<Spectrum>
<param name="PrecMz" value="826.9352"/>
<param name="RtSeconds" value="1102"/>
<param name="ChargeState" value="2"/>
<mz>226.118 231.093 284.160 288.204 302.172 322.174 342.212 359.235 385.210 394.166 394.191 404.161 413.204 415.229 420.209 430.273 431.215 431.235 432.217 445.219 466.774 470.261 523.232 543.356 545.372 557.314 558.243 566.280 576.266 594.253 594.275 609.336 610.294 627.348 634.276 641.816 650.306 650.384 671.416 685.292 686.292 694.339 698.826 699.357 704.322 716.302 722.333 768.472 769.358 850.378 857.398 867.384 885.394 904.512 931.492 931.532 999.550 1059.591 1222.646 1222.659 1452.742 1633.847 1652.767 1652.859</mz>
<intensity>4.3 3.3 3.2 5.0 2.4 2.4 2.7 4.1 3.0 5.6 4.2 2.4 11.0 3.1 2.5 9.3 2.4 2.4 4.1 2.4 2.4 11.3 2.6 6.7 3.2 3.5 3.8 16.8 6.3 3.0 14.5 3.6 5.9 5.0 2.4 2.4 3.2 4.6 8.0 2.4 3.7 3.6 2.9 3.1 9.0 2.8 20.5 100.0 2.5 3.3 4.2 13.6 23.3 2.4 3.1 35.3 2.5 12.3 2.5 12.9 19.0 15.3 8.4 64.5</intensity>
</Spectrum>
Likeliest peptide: SLTEYQYPQLAAIR
Probability: 0.99
Chemical formula: C75H117N19O23
Precursor error: -0.7 ppm
Intensity explained: 74%
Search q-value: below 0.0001
Observed mass: 1651.856 Da
Order taken from the database: S1-L2, I13-R14
Peak annotations: 226.12 PQ internal, 284.16 b3-H2O, 288.20 y2, 302.17 b3, 342.21 y3-NH3, 359.24 y3, 413.20 b4-H2O, 430.27 y4, 431.22 b4, 543.36 y5, 566.28 a5, 576.27 b5-H2O, 594.28 b5, 671.42 y6, 694.34 a6, 704.32 b6-H2O, 722.33 b6, 768.47 y7, 857.40 a7, 867.38 b7-H2O, 885.39 b7, 931.53 y8, 1059.59 y9, 1222.66 y10, 1452.74 y12, 1652.86 precursor

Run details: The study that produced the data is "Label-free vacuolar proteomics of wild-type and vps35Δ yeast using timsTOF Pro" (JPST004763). Sample species: Saccharomyces cerevisiae. Enzyme used for proteolysis: trypsin. MS used: timsTOF Pro.